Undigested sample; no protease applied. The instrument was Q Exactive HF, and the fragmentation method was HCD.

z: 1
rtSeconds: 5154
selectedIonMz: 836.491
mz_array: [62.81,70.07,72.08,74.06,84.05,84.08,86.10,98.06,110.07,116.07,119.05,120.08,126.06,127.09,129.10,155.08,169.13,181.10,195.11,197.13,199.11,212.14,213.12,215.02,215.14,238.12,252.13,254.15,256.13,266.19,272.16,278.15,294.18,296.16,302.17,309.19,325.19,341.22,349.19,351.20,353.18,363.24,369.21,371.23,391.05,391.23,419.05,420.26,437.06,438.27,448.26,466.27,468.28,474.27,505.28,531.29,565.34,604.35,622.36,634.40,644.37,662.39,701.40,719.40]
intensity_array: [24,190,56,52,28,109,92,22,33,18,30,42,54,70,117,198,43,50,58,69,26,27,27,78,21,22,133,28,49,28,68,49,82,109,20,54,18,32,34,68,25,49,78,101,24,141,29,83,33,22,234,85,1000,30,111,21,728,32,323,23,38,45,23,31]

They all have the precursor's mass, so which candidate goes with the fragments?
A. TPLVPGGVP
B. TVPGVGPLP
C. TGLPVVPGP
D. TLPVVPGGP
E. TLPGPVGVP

Selected: E, TLPGPVGVP. Matched b and y ions by option: 6 for A, 1 for B, 5 for C, 3 for D and 9 for E.

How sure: confident
What each peak is:
mz,ion
116.07,y1
272.16,y3
371.23,y4
468.28,y5
215.14,b2
369.21,b4
466.27,b5
565.34,b6
622.36,b7
98.06,y1-H2O
197.13,y2-H2O
254.15,y3-H2O
351.20,b4-H2O
448.26,b5-H2O
604.35,b7-H2O
74.06,a1
341.22,a4
438.27,a5
127.09,PG-CO internal
155.08,PG internal
252.13,PGP internal
70.07,Imm-P
72.08,Imm-V
86.10,Imm-L/I